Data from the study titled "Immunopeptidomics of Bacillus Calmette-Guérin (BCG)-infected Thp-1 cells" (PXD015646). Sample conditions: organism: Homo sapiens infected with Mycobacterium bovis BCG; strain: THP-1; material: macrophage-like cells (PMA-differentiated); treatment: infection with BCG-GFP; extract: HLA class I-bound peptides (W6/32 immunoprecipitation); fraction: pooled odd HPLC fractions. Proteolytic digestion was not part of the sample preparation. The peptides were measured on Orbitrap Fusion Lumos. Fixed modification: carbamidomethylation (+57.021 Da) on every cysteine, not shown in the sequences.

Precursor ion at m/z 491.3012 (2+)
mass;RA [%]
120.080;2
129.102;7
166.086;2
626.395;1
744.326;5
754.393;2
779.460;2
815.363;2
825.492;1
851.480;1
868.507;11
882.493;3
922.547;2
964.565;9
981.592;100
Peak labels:
  626.395 y_6
  779.460 b_7
  825.492 y_8
  981.592 parent
Peptide call: RAQPAVRAL 90%
Elemental formula: C42H76N16O11; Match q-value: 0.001; Protein: Zyxin (ZYX, Q15942); Measured neutral mass: 980.588 Da; Stretches of unproven order: A2-Q3, P4-R7, A8-L9